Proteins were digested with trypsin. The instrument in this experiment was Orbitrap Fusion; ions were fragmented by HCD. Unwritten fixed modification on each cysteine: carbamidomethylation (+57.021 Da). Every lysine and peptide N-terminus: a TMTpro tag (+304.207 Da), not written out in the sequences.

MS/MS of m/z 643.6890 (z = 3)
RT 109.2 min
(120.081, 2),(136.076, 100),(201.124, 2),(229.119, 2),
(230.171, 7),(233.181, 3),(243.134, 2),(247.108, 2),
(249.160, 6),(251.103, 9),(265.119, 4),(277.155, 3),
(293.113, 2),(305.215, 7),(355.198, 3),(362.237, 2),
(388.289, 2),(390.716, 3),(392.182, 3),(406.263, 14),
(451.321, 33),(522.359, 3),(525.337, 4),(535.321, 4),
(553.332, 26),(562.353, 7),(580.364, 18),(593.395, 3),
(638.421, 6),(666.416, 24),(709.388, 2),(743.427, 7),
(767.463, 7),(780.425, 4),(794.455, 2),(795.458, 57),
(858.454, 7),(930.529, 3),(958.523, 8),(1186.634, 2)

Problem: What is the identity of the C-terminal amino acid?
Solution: K, that is, lysine.

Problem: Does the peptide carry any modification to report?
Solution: No, none to report.

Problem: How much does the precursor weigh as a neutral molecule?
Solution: With 1.00728 as the proton mass, (m/z − 1.00728) × 3 = 1928.045 Da.

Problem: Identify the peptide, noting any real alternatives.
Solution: TFLEYLDYEK
Match confidence: 99%
Could also be: none

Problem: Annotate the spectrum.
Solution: y1 at 451.321 | y2 at 580.364 | y3 at 743.427 | y4 at 858.454 | b1 at 406.263 | b2 at 553.332 | b3 at 666.416 | b4 at 795.458 | b5 at 958.523 | b7 at 1186.634 | y2-H2O at 562.353 | b2-H2O at 535.321 | a2 at 525.337 | a3 at 638.421 | a4 at 767.463 | a5 at 930.529 | int(LD-CO) at 201.124 | int(LD) at 229.119 | int(LE) at 243.134 | int(YL-CO) at 249.160 | int(EY-CO) at 265.119 | int(YL) at 277.155 | int(EY) at 293.113 | int(YLD) at 392.182 | F immonium at 120.081 | Y immonium at 136.076 | cleaved tag at 305.215